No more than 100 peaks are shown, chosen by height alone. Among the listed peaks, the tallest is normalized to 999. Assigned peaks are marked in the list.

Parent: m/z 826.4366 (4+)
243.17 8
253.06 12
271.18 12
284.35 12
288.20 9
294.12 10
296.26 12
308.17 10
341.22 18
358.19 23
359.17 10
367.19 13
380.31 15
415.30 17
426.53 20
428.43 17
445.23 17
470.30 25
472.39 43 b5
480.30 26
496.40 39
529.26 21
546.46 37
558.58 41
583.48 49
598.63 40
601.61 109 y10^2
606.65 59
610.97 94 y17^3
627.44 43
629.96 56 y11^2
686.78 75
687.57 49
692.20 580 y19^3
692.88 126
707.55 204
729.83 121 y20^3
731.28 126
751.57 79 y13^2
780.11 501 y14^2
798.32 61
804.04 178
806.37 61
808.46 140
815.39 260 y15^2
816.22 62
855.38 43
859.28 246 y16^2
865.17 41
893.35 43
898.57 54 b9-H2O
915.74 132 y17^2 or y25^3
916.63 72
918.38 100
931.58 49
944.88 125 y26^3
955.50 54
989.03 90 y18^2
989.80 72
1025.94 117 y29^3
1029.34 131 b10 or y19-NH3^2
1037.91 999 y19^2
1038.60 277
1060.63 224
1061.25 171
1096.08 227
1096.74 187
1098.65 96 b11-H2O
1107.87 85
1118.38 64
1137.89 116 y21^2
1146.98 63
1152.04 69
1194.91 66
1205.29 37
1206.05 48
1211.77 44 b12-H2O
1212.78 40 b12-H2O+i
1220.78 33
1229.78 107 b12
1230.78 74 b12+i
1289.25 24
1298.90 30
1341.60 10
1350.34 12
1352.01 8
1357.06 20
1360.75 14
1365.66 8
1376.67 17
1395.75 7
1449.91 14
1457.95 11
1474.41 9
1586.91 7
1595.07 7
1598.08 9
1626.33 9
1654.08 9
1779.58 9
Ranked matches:
* DLSGVSQTQISLPFISAGENGPLHLEVNLTR(+10) (prob. 99%)
Share of listed intensity explained: 52%; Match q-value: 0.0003; Protein: Chaperone protein DnaK (dnaK, A6QHC3); Position in protein: 242-272; Measured neutral mass: 3301.717 Da; Residues whose order the peaks leave open: D1-L2, S3-V5, S6-I10, E19-N20, P22-R31

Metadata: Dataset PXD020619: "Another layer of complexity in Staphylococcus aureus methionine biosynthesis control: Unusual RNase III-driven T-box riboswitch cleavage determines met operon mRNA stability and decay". Sample: Staphylococcus aureus subsp. aureus str. Newman. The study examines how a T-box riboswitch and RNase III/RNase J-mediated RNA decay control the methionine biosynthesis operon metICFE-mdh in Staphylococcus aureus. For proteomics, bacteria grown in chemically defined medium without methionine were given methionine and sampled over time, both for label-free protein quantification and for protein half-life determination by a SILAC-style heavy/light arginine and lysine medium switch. Sample details: strain: Newman; material: cells; medium: chemically defined medium without methionine; treatment: methionine addition after methionine deprivation; dose: 10 mM methionine. The digest was prepared with trypsin. Low-resolution MS/MS; allow 0.5 m/z on fragment masses.